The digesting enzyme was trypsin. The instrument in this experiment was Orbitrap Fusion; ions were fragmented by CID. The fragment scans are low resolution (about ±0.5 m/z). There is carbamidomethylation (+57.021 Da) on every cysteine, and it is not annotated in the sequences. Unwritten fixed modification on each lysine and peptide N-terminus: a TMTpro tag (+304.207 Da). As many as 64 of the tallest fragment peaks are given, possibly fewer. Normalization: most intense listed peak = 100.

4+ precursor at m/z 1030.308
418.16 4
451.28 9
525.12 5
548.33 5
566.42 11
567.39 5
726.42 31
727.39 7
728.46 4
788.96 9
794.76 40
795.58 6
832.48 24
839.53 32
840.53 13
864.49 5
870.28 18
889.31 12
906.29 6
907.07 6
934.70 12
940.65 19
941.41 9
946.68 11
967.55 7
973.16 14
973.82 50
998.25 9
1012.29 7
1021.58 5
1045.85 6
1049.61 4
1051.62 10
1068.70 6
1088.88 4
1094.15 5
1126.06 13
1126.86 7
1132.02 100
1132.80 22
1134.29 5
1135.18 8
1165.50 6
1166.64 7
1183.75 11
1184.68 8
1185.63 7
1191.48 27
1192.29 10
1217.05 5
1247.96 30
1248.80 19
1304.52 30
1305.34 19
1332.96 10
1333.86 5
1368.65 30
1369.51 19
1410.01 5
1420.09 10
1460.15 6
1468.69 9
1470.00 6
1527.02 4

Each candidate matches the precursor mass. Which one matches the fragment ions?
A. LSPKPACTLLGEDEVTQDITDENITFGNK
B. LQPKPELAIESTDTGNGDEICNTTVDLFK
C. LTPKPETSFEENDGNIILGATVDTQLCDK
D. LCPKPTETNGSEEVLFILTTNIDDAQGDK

C fits best.

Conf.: 0.99
Peak identities: b1 418.16, y1 451.28, b4(2+) 525.12, y2-H2O 548.33, y2 566.42, y2 M+1 567.39, y3 726.42, y3 M+1 727.39, y4 839.53, y4 M+1 840.53, b10(2+) 870.28, b11(2+) 934.70, y5 967.55, y6-NH3 1051.62, y7-NH3 1166.64, y7 1183.75, y7 M+1 1184.68, b16(2+) 1191.48, b17(2+) 1247.96, b18(2+) 1304.52, b19(2+) 1332.96, b20(2+) 1368.65, b21-H2O(2+) 1410.01, b22(2+) 1468.69